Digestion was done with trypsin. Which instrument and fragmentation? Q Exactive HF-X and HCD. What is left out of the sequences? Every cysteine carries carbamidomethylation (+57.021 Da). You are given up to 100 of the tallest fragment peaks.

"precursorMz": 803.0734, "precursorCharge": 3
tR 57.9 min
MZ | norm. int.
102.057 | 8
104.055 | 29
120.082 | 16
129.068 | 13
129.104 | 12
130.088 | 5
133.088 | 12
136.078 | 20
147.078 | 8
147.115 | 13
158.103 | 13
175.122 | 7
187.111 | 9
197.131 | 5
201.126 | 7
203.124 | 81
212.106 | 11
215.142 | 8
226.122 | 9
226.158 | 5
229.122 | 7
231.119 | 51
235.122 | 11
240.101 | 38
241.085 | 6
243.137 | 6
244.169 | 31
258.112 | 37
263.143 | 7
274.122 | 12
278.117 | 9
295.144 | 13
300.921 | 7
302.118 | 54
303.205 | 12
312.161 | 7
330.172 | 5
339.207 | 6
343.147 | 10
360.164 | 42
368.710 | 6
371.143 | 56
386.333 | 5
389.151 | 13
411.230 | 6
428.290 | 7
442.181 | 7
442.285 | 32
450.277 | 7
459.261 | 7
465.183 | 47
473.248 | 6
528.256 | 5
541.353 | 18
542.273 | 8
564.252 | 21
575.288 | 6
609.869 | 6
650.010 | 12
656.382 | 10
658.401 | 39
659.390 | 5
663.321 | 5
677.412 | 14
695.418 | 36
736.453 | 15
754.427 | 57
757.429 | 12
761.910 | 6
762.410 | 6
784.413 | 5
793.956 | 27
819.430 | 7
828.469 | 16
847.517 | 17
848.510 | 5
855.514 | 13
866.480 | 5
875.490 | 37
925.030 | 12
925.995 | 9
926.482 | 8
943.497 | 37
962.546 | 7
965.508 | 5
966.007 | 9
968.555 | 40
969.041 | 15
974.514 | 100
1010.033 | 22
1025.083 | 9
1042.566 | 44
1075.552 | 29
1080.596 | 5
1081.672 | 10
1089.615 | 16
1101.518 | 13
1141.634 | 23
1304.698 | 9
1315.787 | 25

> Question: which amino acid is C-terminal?
Lysine, written K.

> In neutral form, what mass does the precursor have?
In daltons, 2406.198, from (m/z − 1.00728) × 3.

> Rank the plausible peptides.
EQMAPNVDRFEQDGLGGLFGVK (confidence 0.99)

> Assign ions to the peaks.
{"147.115": "y(1)", "303.205": "y(3)", "450.277": "y(4)", "677.412": "y(7)", "339.207": "y(7)^2", "847.517": "y(9)", "962.546": "y(10)", "761.910": "y(14)^2", "819.430": "y(15)^2", "974.514": "y(18)^2", "1010.033": "y(19)^2", "1075.552": "y(20)^2", "258.112": "b(2)", "389.151": "b(3)", "129.104": "y(1)-H2O", "130.088": "y(1)-NH3", "965.508": "y(18)-H2O^2", "966.007": "y(18)-NH3^2", "240.101": "b(2)-H2O", "241.085": "b(2)-NH3", "371.143": "b(3)-H2O", "442.181": "b(4)-H2O", "102.057": "a(1)", "104.055": "imm M", "120.082": "imm F", "762.410": "y(14)^2 isotope"}
Likely interfering peptide: DWYVVDATDVPLGR, charge 2, m/z 803.41; its peaks: y(1) 175.122, b(2) 302.118, y(4) 442.285, b(3) 465.183, y(5) 541.353, b(4) 564.252, y(6) 656.382, b(5) 663.321, y(7) 757.429, y(8) 828.469, y(9) 943.497, y(10) 1042.566, y(11) 1141.634, y(12) 1304.698